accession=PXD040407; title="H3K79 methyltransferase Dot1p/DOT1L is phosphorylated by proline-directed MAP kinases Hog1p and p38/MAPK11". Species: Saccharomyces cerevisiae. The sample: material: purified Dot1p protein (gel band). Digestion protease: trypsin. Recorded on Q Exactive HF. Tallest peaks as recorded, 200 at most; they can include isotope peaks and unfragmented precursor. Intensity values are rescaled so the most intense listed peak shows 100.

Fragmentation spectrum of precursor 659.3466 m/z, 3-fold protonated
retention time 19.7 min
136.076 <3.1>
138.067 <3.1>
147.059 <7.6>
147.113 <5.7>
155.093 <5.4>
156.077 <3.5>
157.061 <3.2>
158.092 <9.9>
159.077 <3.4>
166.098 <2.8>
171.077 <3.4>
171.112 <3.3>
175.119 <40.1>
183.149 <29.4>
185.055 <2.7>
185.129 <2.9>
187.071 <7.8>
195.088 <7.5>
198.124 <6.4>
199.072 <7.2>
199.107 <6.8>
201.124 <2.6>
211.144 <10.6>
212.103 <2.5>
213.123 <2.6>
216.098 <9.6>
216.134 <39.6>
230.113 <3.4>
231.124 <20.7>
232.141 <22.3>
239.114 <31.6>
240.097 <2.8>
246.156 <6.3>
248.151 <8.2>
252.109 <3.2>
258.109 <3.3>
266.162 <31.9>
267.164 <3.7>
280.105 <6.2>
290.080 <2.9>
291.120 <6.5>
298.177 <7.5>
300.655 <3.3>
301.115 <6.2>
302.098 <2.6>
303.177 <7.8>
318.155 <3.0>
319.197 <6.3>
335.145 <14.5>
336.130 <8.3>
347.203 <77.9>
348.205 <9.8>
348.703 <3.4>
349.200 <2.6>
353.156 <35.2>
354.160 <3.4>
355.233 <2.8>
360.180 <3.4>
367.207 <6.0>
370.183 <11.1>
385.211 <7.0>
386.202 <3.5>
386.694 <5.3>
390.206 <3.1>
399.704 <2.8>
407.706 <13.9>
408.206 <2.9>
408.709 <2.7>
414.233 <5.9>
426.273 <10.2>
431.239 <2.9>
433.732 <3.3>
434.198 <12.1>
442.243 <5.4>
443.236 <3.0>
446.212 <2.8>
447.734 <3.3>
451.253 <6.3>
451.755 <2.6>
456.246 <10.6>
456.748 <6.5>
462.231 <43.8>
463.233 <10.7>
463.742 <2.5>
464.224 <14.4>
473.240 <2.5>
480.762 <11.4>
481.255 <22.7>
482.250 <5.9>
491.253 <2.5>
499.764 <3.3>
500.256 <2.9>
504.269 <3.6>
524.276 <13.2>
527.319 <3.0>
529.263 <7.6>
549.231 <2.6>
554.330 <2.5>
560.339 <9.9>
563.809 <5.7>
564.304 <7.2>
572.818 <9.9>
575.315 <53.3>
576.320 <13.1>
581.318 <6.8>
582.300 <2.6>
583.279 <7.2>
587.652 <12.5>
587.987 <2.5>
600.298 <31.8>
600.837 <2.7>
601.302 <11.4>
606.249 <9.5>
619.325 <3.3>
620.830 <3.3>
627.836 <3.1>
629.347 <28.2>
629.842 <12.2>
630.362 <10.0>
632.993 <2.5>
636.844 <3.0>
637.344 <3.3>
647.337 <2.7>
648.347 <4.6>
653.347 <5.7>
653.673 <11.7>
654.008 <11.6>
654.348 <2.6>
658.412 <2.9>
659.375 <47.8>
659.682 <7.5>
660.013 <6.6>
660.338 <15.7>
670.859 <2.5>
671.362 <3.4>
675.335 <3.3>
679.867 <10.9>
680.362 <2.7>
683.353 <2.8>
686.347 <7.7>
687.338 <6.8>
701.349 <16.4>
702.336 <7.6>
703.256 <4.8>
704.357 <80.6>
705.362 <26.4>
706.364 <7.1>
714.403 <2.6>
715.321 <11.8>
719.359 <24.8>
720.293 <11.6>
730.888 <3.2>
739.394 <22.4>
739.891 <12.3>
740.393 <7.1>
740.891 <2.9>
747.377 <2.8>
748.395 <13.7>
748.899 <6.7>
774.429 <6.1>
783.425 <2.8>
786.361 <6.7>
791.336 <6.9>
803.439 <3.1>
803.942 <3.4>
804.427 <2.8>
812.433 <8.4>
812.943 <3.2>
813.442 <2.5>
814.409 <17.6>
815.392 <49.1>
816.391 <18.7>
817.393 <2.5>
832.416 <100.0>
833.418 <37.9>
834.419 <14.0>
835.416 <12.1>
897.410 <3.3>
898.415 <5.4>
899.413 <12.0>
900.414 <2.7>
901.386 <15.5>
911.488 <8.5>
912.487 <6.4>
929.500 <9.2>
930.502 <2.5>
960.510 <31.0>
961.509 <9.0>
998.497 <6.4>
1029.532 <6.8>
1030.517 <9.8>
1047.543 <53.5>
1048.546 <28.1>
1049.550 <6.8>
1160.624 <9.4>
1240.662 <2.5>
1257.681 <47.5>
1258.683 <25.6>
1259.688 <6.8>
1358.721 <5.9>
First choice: TNHKHTPISKQEIDTAR (prob. 99%)
Molecular formula: C83H138N28O28 | Calculated monoisotopic mass: 1975.0235 Da | Precursor error: -2.8 ppm | Matched intensity: 74% | Bonds covered: 15 of 16 | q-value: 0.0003 | From protein: Histone-lysine N-methyltransferase, H3 lysine-79 specific (DOT1, Q04089) | Precursor neutral mass: 1975.018 Da
Ions assigned: 832.416 y_7; 704.357 y_6; 347.203 y_3; 1047.543 y_9; 575.315 y_5; 815.392 y_7-NH3; 1257.681 y_11; 462.231 y_4; 175.119 y_1; 216.134 int SK; 833.418 y_7 isotope; 353.156 b_3; 266.162 int HK; 600.298 b_5-H2O; 239.114 int HT; 960.510 y_8; 183.149 int PI-CO; 629.347 y_11++; 1048.546 y_9 isotope; 705.362 y_6 isotope; 1258.683 y_11 isotope; 719.359 b_6; 481.255 b_4; 739.394 y_13-H2O++; 816.391 y_7-NH3 isotope; 814.409 y_7-H2O; 701.349 b_6-H2O; 335.145 b_3-H2O; 464.224 b_4-NH3; 834.419 y_7 2nd isotope; 407.706 y_7-H2O++; 748.395 y_13++; 524.276 y_9++; 576.320 y_5 isotope; 587.652 y_15+++; 739.891 y_13-H2O++ isotope; 835.416 y_7 3rd isotope; 653.673 parent-NH3+++; 654.008 parent-NH3+++ isotope; 480.762 y_8++; 601.302 b_5-H2O isotope; 679.867 y_12++; 463.233 y_4 isotope; 211.144 int PI; 456.246 b_8-H2O++; 426.273 int PISK; 572.818 b_10++; 158.092 y_1-NH3; 348.205 y_3 isotope; 1030.517 y_9-NH3; 216.098 b_2; 1160.624 y_10; 929.500 b_8; 961.509 y_8 isotope; 911.488 b_8-H2O; 336.130 b_3-NH3; 686.347 y_6-H2O; 702.336 b_6-NH3; 298.177 int PIS; 199.072 b_2-NH3; 564.304 b_10-NH3++; 706.364 y_6 2nd isotope; 740.393 y_13-H2O++ 2nd isotope; 1029.532 y_9-H2O; 1049.550 y_9 2nd isotope; 199.107 int TP; 1259.688 y_11 2nd isotope; 748.899 y_13++ isotope; 456.748 b_8-H2O++ isotope; 912.487 b_8-H2O isotope; 198.124 int SK-H2O; 246.156 y_2; 367.207 int KHT; 1358.721 y_12; 653.347 parent-H2O+++; 563.809 b_10-H2O++; 267.164 int HK isotope; 504.269 int HKHT; 386.202 int KQE; 803.942 y_14-H2O++ isotope; 360.180 b_6++; 230.113 int QE-CO; 671.362 y_12-H2O++ isotope; 354.160 b_3 isotope; 258.109 int QE; 620.830 y_11-NH3++; 171.112 int TP-CO; 300.655 b_5-H2O++; 499.764 b_9-H2O++; 637.344 b_11++ isotope; 252.109 int NH; 627.836 b_11-H2O++; 803.439 y_14-H2O++; 636.844 b_11++; 740.891 y_13-H2O++ 3rd isotope; 408.206 y_7-H2O++ isotope; 500.256 b_9-NH3++; 399.704 b_7-H2O++; 240.097 int QE-H2O; 408.709 y_7-H2O++ 2nd isotope; 654.348 parent-NH3+++ 2nd isotope; 201.124 int IS; 349.200 int KHT-H2O; 930.502 b_8 isotope; 817.393 y_7-NH3 2nd isotope; 1240.662 y_11-NH3; 587.987 y_15+++ isotope; 670.859 y_12-H2O++; 554.330 int PISKQ